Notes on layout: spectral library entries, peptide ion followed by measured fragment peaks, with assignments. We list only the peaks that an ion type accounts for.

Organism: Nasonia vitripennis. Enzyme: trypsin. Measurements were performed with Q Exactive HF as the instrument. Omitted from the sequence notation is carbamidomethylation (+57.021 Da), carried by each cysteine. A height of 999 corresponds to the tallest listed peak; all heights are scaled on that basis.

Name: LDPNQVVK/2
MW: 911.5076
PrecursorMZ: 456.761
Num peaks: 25
70.0656 318 immonium P
72.0811 107 immonium V
84.0446 41 immonium Q-NH3
84.0811 116 immonium K-NH3
86.0967 998 immonium L/I
129.1019 208 y1-H2O
130.0862 128 y1-NH3
147.1122 313 y1
201.1228 571 a2
212.1033 86 int(PN)
229.1173 456 b2
243.1084 24 int(NQ)
246.1806 89 y2
334.1900 85 y6-NH3++
340.1603 256 int(PNQ)
342.1742 40 int(NQV)
342.7043 999 y6++
345.2488 18 y3
422.2017 44 b4-H2O
439.2279 290 int(PNQV)
473.3080 88 y4
538.2976 121 int(PNQVV)
587.3508 195 y5
684.4011 666 y6
799.4246 20 y7
Reliability: secure, 99%

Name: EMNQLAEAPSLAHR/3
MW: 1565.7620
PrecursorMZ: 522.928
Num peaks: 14
110.0713 420 immonium H
175.1187 471 y1
233.0951 189 a2
340.6944 710 y6++
357.1215 180 b3-H2O
376.2135 185 y7++
383.2138 241 y3
485.1787 191 b4-H2O
496.2994 176 y4
583.3312 363 y5
680.3829 999 y6
751.4225 286 y7
880.4634 183 y8
951.4954 185 y9
Reliability: secure, 99%

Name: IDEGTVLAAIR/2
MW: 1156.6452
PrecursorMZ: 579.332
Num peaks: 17
84.0445 83 immonium E-H2O
86.0967 999 immonium L/I
102.0550 142 immonium E
157.1334 61 int(LA-CO)
175.1188 165 y1
185.1272 67 int(LA)
201.1227 183 a2
229.1178 220 b2
245.0746 61 int(DE)
359.2367 59 y3
430.2741 114 y4
543.3592 217 y5
642.4263 126 y6
743.4803 95 y7
800.4951 190 y8
929.5379 162 y9
1044.5729 135 y10
Reliability: secure, 99%

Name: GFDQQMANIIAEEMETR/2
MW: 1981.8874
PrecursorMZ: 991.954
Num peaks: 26
175.1188 151 y1
177.1017 205 a2
205.0963 142 b2
244.0921 278 int(DQ)
257.1239 82 int(QQ)
276.1669 206 y2
320.1237 160 b3
372.1493 109 int(DQQ)
405.2119 136 y3
448.1819 125 b4
536.2455 188 y4
576.2408 106 b5
665.2905 297 y5
707.2830 81 b6
794.3333 281 y6
865.3694 889 y7
978.4547 999 y8
988.4265 161 b9-NH3
1005.4435 90 b9
1091.5360 369 y9
1205.5819 608 y10
1276.6200 875 y11
1407.6550 683 y12
1518.6929 82 y13-NH3
1519.6962 88 y13-NH3 isotope
1535.7191 208 y13
Reliability: secure, 99%